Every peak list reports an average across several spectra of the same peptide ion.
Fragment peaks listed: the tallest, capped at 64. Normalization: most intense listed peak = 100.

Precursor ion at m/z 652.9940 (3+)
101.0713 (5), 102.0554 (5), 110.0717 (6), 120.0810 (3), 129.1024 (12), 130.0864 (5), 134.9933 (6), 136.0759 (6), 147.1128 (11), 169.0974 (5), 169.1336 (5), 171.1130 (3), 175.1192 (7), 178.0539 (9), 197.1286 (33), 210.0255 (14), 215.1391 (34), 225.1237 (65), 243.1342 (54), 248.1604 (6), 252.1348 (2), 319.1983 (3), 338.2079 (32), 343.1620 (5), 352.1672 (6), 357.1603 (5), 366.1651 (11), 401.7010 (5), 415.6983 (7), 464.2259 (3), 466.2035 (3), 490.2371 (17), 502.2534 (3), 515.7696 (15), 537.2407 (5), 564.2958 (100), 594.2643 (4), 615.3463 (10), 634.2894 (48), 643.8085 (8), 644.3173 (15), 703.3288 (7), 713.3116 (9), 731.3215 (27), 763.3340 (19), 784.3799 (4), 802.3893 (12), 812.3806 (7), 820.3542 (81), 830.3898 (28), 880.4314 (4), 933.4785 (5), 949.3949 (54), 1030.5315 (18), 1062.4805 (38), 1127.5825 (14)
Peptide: EAQHAGHVPPGFNPAQATK
Certainty: 99%
Could also be: none
Modified residues: none; Formula: C86H129N27O26; Calculated monoisotopic mass: 1955.9602 Da
Labelled peaks: y1 at 147.1128; y2 at 248.1604; y3 at 319.1983; y6 at 615.3463; y9 at 933.4785; y10 at 1030.5315; y10^2+ at 515.7696; y11 at 1127.5825; y11^2+ at 564.2958; b4 at 466.2035; b5 at 537.2407; b6 at 594.2643; b7 at 731.3215; b7^2+ at 366.1651; b8 at 830.3898; b8^2+ at 415.6983; b9^2+ at 464.2259; y1-18 at 129.1024; y1-17 at 130.0864; b7-18 at 713.3116; b7-18^2+ at 357.1603; b8-18 at 812.3806; a1 at 102.0554; a7 at 703.3288; a8 at 802.3893; int. PPG at 252.1348; immonium Q at 101.0713; immonium H at 110.0717; immonium F at 120.0810

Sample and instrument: Species: Escherichia coli. Fragment ions were generated by HCD.